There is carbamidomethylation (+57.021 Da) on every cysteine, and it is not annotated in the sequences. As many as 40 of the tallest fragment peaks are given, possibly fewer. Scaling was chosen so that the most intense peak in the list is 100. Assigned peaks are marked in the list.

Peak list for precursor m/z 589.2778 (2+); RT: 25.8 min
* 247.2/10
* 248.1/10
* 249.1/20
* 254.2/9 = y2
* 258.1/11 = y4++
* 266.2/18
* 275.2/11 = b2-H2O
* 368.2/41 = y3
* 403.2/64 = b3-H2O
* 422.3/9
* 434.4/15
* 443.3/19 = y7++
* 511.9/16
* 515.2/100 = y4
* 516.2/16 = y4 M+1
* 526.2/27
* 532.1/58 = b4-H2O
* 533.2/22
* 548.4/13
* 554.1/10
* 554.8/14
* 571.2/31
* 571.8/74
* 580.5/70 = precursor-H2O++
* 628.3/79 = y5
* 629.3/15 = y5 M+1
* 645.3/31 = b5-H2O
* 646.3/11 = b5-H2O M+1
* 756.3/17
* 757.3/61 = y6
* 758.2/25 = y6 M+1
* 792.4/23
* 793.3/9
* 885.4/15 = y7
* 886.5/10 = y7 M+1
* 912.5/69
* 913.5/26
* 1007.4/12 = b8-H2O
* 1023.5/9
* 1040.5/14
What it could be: {"EYQELM(ox)NTK(+6)": "99%"}
Molecular formula: C43[13C]6H78N12O19S; Bonds covered: 6 of 8; Neutral mass: 1176.541 Da; Stretches of unproven order: E1-Y2, T8-K9

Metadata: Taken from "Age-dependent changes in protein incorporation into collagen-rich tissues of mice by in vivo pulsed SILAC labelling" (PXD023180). Species of origin: Mus musculus. Sample conditions: treatment: pulsed SILAC heavy lysine diet. Peptides were generated by digestion with trypsin. Acquired with CID fragmentation. Fragment masses are of low resolution, good to about 0.5 m/z.